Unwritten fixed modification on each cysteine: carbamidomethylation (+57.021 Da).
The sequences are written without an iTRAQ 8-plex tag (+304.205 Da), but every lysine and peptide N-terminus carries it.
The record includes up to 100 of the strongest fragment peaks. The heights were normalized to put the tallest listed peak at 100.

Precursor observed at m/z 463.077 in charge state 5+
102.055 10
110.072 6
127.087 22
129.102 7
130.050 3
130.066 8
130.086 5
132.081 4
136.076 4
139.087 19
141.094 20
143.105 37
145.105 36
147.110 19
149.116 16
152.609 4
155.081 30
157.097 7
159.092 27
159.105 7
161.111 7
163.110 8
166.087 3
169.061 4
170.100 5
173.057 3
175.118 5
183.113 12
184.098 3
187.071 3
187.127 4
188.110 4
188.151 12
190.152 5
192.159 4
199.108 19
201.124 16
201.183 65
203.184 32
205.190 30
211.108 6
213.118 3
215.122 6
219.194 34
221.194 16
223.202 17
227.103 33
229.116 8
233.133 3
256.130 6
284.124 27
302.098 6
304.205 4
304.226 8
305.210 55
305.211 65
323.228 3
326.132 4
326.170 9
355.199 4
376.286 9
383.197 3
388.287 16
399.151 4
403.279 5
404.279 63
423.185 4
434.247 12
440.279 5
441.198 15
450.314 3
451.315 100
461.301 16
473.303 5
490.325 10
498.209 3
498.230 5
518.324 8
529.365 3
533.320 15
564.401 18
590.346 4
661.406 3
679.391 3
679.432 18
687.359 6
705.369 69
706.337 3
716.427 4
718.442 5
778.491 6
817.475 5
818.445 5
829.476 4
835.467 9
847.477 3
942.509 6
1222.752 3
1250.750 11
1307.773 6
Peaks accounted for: y(1) at 451.315; y(2) at 564.401; y(3) at 679.432; y(4) at 778.491; b(1) at 404.279; b(2) at 533.320; b(3) at 590.346; b(4) at 705.369; b(5) at 818.445; b(6) at 1250.750; b(7) at 1307.773; y(3)-H2O at 661.406; b(4)-H2O at 687.359; a(1) at 376.286; a(6) at 1222.752; int(GPE) at 284.124; int(EGD) at 302.098; int(PEV) at 326.170; int(PEVD) at 441.198; int(GDLK) at 718.442; immonium E at 102.055; intact tag at 305.211
Plausible peptides:
1. VEGDLKGPEVDIK (0.99)
Modifications: only the fixed ones | Formula: C82[13C]21H175N24[15N]3O31 | Source protein: AHNAK nucleoprotein (AHNAK, A0ABI8ARF9) | Neutral mass: 2310.349 Da | Residues whose order the peaks leave open: P8-E9

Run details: Source species: Felis catus. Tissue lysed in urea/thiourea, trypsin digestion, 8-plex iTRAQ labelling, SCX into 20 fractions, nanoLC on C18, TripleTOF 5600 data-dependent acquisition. Recorded for this sample: time: 7 days post-infection. Cleavage enzyme: trypsin. The measurements were made on TripleTOF 5600.